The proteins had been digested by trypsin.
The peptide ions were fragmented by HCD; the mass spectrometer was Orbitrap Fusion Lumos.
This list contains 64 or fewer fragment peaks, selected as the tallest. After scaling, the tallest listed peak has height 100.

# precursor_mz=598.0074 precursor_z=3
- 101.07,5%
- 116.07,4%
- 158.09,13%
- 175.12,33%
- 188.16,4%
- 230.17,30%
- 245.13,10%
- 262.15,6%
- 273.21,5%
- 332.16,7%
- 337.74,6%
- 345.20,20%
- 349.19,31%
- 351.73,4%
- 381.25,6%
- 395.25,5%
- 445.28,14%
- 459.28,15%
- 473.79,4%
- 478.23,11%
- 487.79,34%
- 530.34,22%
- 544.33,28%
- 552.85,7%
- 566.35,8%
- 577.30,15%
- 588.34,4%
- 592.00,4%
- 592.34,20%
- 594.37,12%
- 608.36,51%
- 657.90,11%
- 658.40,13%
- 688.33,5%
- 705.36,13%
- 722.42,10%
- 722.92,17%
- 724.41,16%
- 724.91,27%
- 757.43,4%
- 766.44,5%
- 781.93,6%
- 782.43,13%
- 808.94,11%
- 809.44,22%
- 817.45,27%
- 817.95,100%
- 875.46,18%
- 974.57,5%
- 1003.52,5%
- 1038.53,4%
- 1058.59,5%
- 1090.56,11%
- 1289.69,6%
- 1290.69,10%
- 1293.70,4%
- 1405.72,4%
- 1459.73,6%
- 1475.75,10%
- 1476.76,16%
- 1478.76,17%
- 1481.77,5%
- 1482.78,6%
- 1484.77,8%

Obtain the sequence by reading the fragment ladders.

The neutral mass is 1791.000 Da for the 3+ precursor at m/z 598.0074.

The y-ion series, read from the C-terminus, with a start of 19.018 (water plus a proton):
y1 175.12: +156.10 = R
y2 262.15: +87.03 = S
y3 349.19: +87.04 = S
y4 478.23: +129.04 = E
y5 577.30: +99.07 = V
y6 705.36: +128.06 = Q
y8 875.46: +170.10 = a gap that may be A + V, or G + L/I (this step gives no order)
y9 1003.52: +128.06 = Q
y10 1090.56: +87.04 = S
From the final y ion to the whole peptide (MH+): 701.45 = a gap that may be D + K(+229.16), after taking off the terminal +229.16 (this step gives no order)

b series, N-terminal end first, starting from the mass of a proton (1.007):
b1 345.20: +344.19 = D with the terminal +229.16
b(n) 974.57: +629.37 = an unresolved gap

Given the precursor mass, the b ion at 345.20 and the y ion at 1090.56 break bonds that are 357.25 apart: K(+229.16)
Given the precursor mass, the b ion at 974.57 and the y ion at 875.46 break bonds that are 57.02 apart: G
Given the precursor mass, the b ion at 974.57 and the y ion at 705.36 break bonds that are 113.08 apart: L/I

Record: peptide (+229.16)-DK(+229.16)SQGLQVESSR, matched; mass 1790.989 Da, calculated. Caveat: nothing in these steps tells L from I.

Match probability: 99%
What each peak is:
101.07 → immonium Q
158.09 → y_1-17
175.12 → y_1
230.17 → cleaved tag
245.13 → y_2-17
262.15 → y_2
332.16 → y_3-17
345.20 → b_1
349.19 → y_3
351.73 → b_2^2+
395.25 → b_3^2+
459.28 → b_4^2+
478.23 → y_4
487.79 → b_5^2+
544.33 → b_6^2+
577.30 → y_5
592.00 → p-18^3+
592.34 → p-17^3+
608.36 → b_7^2+
657.90 → b_8^2+
658.40 → b_8^2+ M+1
688.33 → y_6-17
705.36 → y_6
722.42 → b_9^2+
722.92 → b_9^2+ M+1
724.41 → y_11^2+
724.91 → y_11^2+ M+1
875.46 → y_8
974.57 → b_5
1003.52 → y_9
1090.56 → y_10